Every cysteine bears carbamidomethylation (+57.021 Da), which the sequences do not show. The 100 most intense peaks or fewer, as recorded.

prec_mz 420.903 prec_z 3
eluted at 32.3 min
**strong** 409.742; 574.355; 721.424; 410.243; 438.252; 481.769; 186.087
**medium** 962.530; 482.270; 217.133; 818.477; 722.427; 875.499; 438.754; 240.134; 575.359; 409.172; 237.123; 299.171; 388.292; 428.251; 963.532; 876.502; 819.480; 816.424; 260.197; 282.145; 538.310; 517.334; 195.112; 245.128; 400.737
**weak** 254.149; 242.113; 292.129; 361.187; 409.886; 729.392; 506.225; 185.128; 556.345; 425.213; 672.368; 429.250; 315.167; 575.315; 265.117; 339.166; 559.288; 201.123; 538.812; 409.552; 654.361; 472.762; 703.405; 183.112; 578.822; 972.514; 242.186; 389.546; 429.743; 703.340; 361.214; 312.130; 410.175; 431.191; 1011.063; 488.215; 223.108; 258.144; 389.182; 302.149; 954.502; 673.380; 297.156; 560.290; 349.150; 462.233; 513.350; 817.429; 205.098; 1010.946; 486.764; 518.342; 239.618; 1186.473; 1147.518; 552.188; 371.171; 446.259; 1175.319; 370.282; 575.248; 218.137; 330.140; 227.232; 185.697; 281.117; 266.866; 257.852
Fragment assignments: y2 (260.197) | y3 (388.292) | y4 (517.334) | y5 (574.355) | y6 (721.424) | y6++ (361.214) | y7 (818.477) | y7++ (409.742) | y8 (875.499) | y8++ (438.252) | y9 (962.530) | y9++ (481.769) | y10++ (538.310) | b2 (186.087) | b3 (299.171) | y2-H2O (242.186) | y3-H2O (370.282) | y5-H2O (556.345) | y7-H2O++ (400.737) | y8-NH3++ (429.743) | y9-H2O++ (472.762) | b3-NH3 (282.145) | b5-H2O (425.213) | int LS-H2O (183.112) | int AL (185.128) | int LS (201.123) | int FG (205.098) | int PF-CO (217.133) | int EK-H2O (240.134) | int SGP (242.113) | int PF (245.128) | int EK (258.144) | int GEK-H2O (297.156) | int GPF (302.149) | int GEK (315.167) | int SGPF (389.182) | int GEKL (428.251) | int PFGE (431.191) | int FGEK (462.233) | int PFGEK (559.288) | int PFGEKL (672.368) | int PF-CO isotope (218.137) | y7++ isotope (410.243) | int GEKL isotope (429.250) | y8++ isotope (438.754) | y9++ isotope (482.270) | y4 isotope (518.342) | y10++ isotope (538.812) | int PFGEK isotope (560.290) | y5 isotope (575.359) | y6 isotope (722.427) | y7 isotope (819.480) | y8 isotope (876.502) | y9 isotope (963.532)
Proposed peptide: NALSGPFGEKLK
How sure: 99%
Other contenders: none in contention
Modified residues: none; Theoretical neutral mass: 1259.6874 Da; Intensity explained: 81%; Bond coverage: 9 of 11; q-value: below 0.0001; Protein: NADH-ubiquinone oxidoreductase 78 kDa subunit, mitochondrial (CTHT_0005960, G0RYA1); Measured neutral mass: 1259.687 Da

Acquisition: Taxon: Thermochaetoides thermophila. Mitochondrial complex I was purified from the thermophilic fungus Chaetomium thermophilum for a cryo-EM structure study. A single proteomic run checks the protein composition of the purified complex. Sample details: material: purified mitochondrial complex I. The digest was prepared with trypsin. Instrument and fragmentation method: Orbitrap Fusion Lumos, HCD.